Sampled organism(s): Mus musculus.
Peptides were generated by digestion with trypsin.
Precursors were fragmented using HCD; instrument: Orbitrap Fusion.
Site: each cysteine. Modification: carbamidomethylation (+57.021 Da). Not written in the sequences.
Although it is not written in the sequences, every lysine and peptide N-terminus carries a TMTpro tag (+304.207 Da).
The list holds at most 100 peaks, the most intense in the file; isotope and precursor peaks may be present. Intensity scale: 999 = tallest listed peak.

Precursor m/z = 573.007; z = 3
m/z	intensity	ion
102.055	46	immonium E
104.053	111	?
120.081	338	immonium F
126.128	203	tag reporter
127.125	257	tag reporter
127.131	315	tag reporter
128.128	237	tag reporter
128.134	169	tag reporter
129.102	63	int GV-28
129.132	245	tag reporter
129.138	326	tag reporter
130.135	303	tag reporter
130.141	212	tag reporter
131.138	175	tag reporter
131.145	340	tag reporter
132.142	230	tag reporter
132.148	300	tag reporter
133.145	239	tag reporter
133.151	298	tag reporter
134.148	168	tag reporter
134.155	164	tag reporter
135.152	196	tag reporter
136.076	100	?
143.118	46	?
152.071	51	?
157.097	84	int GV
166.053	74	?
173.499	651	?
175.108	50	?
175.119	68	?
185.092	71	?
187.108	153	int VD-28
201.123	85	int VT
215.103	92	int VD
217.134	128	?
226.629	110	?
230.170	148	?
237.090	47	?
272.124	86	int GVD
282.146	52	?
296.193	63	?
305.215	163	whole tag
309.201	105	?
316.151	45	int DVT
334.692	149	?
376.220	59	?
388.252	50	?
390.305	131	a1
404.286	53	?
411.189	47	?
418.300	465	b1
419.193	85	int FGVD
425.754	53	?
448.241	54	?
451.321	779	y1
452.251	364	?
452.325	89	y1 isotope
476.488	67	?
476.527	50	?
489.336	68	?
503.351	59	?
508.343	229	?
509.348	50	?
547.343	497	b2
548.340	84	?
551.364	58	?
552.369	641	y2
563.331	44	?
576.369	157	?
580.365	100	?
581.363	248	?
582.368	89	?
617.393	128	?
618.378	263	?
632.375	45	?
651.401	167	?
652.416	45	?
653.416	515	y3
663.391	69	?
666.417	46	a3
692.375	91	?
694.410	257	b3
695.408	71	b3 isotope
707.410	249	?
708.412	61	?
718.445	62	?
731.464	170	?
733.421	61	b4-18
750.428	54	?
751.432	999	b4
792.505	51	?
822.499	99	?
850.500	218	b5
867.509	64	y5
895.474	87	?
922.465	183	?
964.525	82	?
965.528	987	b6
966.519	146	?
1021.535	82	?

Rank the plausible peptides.
IEFGVDVTTK
Confidence in the match: 99%

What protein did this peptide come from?
Bifunctional phosphoribosylaminoimidazole carboxylase/phosphoribosylaminoimidazole succinocarboxamide synthetase (Paics, Q9DCL9), residues 192 to 201.

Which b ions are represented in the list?
b1, b2, b3, b4, b5 and b6.